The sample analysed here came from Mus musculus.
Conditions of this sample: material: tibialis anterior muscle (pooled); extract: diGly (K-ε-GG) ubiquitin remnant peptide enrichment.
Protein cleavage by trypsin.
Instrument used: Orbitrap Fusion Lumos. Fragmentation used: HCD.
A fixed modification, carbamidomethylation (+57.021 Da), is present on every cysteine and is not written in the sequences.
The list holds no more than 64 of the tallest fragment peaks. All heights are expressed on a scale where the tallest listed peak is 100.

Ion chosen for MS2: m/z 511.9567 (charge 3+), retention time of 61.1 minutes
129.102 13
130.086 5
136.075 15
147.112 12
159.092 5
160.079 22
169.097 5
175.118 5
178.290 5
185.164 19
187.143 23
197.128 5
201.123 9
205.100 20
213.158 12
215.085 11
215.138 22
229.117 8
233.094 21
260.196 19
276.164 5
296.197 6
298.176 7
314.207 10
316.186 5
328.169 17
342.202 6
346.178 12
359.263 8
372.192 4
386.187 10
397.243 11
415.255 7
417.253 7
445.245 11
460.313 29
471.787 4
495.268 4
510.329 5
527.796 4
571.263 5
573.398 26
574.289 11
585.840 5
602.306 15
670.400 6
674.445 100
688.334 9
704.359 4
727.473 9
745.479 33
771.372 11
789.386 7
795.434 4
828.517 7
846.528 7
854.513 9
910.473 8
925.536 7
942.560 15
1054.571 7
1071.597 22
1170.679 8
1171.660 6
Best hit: MTLVENTATLTVLK - confident
Mods: none
Calculated mass: 1532.8484 Da
Error: -0.1 ppm
Matched intensity: 79%
Backbone bonds with an ion: 12 of 13
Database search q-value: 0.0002
Observed mass: 1532.848 Da
Residues whose order the peaks leave open: M1-T2
Matched peaks: [(147.112, "y(1)"), (260.196, "y(2)"), (359.263, "y(3)"), (460.313, "y(4)"), (573.398, "y(5)"), (674.445, "y(6)"), (745.479, "y(7)"), (846.528, "y(8)"), (233.094, "b(2)"), (346.178, "b(3)"), (445.245, "b(4)"), (574.289, "b(5)"), (688.334, "b(6)"), (789.386, "b(7)"), (129.102, "y(1)-H2O"), (130.086, "y(1)-NH3"), (727.473, "y(7)-H2O"), (828.517, "y(8)-H2O"), (415.255, "y(8)-NH3²⁺"), (942.560, "y(9)-H2O"), (471.787, "y(9)-H2O²⁺"), (1071.597, "y(10)-H2O"), (1170.679, "y(11)-H2O"), (1171.660, "y(11)-NH3"), (585.840, "y(11)-H2O²⁺"), (215.085, "b(2)-H2O"), (328.169, "b(3)-H2O"), (771.372, "b(7)-H2O"), (205.100, "a(2)"), (417.253, "a(4)"), (185.164, "int LV-CO"), (187.143, "int TL-CO"), (197.128, "int TL-H2O"), (201.123, "int TV"), (213.158, "int LV"), (215.138, "int TL"), (229.117, "int VE"), (296.197, "int TLV-H2O"), (298.176, "int TLT-H2O"), (314.207, "int TLV"), (316.186, "int TLT"), (342.202, "int LVE")]